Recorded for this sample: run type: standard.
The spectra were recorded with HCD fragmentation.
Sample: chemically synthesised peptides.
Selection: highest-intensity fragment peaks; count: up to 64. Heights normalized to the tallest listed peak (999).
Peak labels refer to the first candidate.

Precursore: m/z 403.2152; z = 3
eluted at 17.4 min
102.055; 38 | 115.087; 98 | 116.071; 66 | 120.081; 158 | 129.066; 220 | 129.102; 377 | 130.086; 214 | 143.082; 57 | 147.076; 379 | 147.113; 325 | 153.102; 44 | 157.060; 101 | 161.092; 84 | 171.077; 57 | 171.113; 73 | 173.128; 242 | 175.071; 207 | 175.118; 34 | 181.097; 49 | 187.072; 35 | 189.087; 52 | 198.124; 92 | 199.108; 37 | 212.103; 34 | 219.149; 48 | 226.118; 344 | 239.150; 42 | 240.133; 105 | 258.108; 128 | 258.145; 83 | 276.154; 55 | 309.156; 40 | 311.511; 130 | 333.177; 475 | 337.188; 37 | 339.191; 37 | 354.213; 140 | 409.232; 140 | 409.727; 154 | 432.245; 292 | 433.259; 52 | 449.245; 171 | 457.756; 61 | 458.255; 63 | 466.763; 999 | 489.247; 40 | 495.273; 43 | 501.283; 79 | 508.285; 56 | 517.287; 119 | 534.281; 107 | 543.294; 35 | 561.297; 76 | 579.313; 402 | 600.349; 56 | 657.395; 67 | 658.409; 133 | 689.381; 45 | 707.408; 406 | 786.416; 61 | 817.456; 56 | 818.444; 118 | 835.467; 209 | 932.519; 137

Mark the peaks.
147.113 y(1)
276.154 y(2)
333.177 y(3)
432.245 y(4)
579.313 y(5)
707.408 y(6)
835.467 y(7)
932.519 y(8)
466.763 y(8)^2+
311.511 y(8)^3+
517.287 y(9)^2+
175.071 b(2)
129.102 y(1)-H2O
130.086 y(1)-NH3
258.145 y(2)-H2O
561.297 y(5)-H2O
817.456 y(7)-H2O
818.444 y(7)-NH3
409.232 y(7)-H2O^2+
409.727 y(7)-NH3^2+
457.756 y(8)-H2O^2+
458.255 y(8)-NH3^2+
508.285 y(9)-H2O^2+
157.060 b(2)-H2O
258.108 b(3)-H2O
147.076 a(2)
161.092 int(ST-CO)
171.077 int(ST-H2O)
171.113 int(TP-CO)
181.097 int(TP-H2O)
187.072 int(GE)
189.087 int(ST)
198.124 int(PQ-CO)
199.108 int(TP)
226.118 int(PQ)
354.213 int(PQK)
501.283 int(PQKF)
600.349 int(PQKFV)
102.055 imm(E)
120.081 imm(F)

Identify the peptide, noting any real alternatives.
SSTPQKFVGEK, 0.99